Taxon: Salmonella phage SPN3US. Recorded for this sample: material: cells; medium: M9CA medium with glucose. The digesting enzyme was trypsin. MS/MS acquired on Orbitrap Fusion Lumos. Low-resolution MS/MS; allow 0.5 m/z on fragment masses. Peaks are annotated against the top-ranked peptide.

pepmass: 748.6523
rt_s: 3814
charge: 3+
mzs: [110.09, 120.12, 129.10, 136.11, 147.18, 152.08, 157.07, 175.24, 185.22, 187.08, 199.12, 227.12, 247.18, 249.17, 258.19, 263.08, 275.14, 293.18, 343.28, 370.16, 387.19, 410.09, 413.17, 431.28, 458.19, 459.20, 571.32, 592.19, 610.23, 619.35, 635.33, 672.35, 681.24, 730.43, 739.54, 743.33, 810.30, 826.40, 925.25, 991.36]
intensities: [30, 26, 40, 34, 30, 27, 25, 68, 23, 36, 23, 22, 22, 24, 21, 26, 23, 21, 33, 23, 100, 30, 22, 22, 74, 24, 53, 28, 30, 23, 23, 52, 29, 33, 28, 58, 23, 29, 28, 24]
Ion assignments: 175.24 y1, 387.19 y3, 458.19 y4, 571.32 y5, 672.35 y6, 743.33 y7, 991.36 y9, 247.18 b2, 410.09 b3, 249.17 b4++, 610.23 b5, 681.24 b6, 810.30 b7, 925.25 b8, 157.07 y1-H2O, 370.16 y3-NH3, 592.19 b5-H2O, 459.20 y4 isotope
Match: MDM[Dioxidation]SLAEDAQETM[Oxidation]ATLAPDR
Probability: 70%
Runners-up: M[Dioxidation]DMSLAEDAQETM[Oxidation]ATLAPDR 20%